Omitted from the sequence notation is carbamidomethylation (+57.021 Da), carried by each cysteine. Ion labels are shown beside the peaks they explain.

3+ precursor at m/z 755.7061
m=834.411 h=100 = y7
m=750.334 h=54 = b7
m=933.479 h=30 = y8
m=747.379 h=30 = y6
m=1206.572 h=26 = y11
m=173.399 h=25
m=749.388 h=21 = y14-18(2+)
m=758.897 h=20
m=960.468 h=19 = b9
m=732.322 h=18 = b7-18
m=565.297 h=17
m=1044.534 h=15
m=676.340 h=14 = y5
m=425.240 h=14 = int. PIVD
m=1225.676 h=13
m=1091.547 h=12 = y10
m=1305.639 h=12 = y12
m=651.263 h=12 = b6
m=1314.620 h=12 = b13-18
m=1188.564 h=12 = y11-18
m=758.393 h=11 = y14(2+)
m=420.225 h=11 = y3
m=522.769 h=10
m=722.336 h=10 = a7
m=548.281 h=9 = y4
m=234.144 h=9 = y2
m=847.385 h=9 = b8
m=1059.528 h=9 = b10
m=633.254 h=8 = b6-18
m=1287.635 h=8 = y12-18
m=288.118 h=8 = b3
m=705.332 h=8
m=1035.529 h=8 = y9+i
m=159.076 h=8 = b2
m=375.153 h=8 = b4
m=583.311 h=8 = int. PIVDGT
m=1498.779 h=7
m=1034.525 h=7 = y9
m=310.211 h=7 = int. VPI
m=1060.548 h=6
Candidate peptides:
* TGESFEVPIVDGTVSAQQWSK | 99%
Modifications: none; Formula: C100H153N25O35; Calculated mass: 2264.0961 Da; Precursor mass error: +0.2 ppm; Share of listed intensity explained: 81%; Source protein: Citrate synthase (aarA, A0A0D8FWD8); Organism: Ferrimicrobium acidiphilum; Precursor neutral mass: 2264.096 Da

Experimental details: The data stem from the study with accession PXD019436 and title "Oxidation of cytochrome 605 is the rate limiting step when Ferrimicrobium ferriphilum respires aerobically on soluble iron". Taxonomy: Ferrimicrobium acidiphilum DSM 19497. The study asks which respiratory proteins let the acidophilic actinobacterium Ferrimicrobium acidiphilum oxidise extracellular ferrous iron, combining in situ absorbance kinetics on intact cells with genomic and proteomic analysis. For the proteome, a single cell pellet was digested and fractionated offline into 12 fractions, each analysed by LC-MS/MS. Experimental condition: run type: fraction series; strain: DSM 19497; material: cells; fraction: basic reverse phase fraction 09. The protein sample was treated with trypsin for digestion. The instrument was Orbitrap Fusion, and the fragmentation method was HCD.